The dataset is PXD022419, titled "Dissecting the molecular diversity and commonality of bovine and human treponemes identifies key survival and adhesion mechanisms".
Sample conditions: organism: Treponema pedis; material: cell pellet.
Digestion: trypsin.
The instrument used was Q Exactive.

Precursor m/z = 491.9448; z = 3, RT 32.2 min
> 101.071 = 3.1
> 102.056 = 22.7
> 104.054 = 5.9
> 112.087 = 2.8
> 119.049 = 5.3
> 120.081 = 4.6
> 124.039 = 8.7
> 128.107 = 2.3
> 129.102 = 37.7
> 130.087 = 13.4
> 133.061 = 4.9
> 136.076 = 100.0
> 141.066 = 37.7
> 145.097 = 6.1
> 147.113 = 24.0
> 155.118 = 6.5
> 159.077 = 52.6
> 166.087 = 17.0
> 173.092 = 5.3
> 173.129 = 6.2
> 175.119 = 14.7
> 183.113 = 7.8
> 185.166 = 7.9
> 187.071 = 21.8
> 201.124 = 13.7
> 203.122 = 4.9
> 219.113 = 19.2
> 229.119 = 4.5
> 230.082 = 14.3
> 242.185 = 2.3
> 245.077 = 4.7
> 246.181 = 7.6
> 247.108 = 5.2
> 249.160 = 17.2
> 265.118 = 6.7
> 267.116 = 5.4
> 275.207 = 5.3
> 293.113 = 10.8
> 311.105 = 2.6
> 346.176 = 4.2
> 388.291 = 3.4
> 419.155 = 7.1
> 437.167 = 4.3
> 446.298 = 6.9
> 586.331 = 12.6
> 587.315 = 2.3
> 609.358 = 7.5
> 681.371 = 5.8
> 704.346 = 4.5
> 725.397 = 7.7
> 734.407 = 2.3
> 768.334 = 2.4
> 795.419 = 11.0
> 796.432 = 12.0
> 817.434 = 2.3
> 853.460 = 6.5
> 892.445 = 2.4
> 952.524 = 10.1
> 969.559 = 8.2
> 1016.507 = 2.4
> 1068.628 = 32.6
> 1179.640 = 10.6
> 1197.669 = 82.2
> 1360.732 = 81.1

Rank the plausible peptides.
IYEVVQRPSNIR
Probability: 0.99

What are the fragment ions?
mz,ion
101.071,imm(Q)
102.056,imm(E)
112.087,imm(R-NH3)
136.076,imm(Y)
175.119,y1
201.124,int EV-CO
229.119,int EV
249.160,a2
265.118,int YE-CO
293.113,int YE
586.331,y5
853.460,y7-NH3
952.524,y8-NH3
969.559,y8
1068.628,y9
1197.669,y10
1360.732,y11

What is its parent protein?
Peptide deformylase (def, S5ZXH2, Treponema pedis), residues 87 to 98.

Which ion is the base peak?
mz=136.076; ion=imm(Y); description=the immonium ion of tyrosine

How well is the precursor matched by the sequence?
Error +1.8 ppm vs. calculated m/z 491.9439.